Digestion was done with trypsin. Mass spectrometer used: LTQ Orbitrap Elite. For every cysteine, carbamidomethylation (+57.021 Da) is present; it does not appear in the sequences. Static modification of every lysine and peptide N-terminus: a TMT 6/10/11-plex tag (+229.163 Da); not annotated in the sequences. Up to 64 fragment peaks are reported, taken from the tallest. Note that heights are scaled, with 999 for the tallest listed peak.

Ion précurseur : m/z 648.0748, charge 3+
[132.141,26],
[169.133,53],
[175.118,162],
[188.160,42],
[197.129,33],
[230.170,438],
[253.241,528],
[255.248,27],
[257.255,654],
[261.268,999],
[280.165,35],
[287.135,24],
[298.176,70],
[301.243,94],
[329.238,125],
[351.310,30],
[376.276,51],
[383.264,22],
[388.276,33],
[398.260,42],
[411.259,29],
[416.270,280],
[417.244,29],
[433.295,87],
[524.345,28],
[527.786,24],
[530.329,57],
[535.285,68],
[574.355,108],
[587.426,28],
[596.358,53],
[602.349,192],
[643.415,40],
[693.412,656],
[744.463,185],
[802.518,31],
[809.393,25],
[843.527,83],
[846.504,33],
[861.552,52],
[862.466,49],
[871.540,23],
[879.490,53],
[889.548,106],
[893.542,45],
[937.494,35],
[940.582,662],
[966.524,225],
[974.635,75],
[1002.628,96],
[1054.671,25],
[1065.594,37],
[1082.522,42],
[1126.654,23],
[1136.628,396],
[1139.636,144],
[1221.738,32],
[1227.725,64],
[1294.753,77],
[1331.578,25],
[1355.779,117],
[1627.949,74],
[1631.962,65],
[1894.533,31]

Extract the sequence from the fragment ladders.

With m/z 648.0748 and charge 3+, the precursor has a neutral mass of 1941.203 Da.

The y ions, taken from the C-terminus, build up from water plus a proton (19.018):
y1 175.118: +156.100 = R
y3 417.244: +242.126 = a gap consistent with E + L/I
y4 530.329: +113.085 = L/I
y5 643.415: +113.086 = L/I
y6 744.463: +101.048 = T
y7 843.527: +99.064 = V
y8 940.582: +97.055 = P
y? 1227.725: +287.143 = a gap consistent with M + R, or T + W
y? 1355.779: +128.054 = Q
MH+ exceeds the last y ion by 586.43, corresponding to K(+229.16) with the terminal +229.16

b series, N-terminal residue first, counted from a proton (1.007):
b1 587.426: +586.419 = K(+229.16) with the terminal +229.16
b3 802.518: +215.092 = a gap consistent with N + T, or Q + S
b4 889.548: +87.030 = S
b5 1002.628: +113.080 = L/I

The complement of y 1227.725 lies 87.03 from b 802.518: S

What the steps support is KQSSLPVTLL[gap 242.126]R; they leave the rest open. L is written for L/I.

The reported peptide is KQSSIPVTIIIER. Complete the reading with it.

The gap of 242.126 is IE, calculated 242.127.
Peptide mass: 1941.203 Da (calculated).

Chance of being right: 99%
Matched peaks: 940.582 y8, 230.170 whole tag, 744.463 y6, 175.118 y1, 1355.779 y12, 889.548 b4, 1002.628 b5, 843.527 y7, 974.635 a5, 298.176 SIP internal, 1227.725 y11, 530.329 y4, 861.552 a4, 643.415 y5, 280.165 SIP-H2O internal, 802.518 b3, 411.259 IPVT internal, 417.244 y3, 524.345 PVTII internal, 587.426 b1, 287.135 y2-NH3, 871.540 b4-H2O